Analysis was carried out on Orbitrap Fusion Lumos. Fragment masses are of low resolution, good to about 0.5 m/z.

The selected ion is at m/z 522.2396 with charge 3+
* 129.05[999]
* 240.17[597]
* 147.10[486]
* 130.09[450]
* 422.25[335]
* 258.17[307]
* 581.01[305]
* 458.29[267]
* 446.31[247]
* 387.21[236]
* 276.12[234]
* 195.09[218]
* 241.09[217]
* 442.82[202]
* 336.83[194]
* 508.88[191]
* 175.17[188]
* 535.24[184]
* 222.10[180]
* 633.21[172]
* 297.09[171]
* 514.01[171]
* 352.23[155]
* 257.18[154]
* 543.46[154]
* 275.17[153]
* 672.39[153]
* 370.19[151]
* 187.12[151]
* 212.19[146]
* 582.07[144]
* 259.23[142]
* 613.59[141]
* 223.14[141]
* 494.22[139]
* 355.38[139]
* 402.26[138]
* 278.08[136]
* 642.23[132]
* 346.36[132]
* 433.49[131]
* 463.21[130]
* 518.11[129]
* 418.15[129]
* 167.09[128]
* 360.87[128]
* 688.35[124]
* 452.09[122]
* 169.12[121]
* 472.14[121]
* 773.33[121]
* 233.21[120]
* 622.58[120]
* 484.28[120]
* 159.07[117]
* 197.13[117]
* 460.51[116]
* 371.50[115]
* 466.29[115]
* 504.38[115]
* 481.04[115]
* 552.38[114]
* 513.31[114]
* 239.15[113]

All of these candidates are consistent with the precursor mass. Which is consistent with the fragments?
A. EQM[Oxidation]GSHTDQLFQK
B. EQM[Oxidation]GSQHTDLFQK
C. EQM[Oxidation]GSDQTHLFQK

The answer is C. The counts of b and y ions that match are 9 for A, 9 for B and 12 for C.

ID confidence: 99%
Fragment matches: y1-H2O = 129.05; y1 = 147.10; b2-H2O = 240.17; y2-H2O = 257.18; b2 = 258.17; y2 = 275.17; y6++ or b3-H2O = 387.21; y3 = 422.25; y8++ = 508.88; y4 = 535.24; y9++ = 552.38; y10++ = 581.01; y5 = 672.39; y6 = 773.33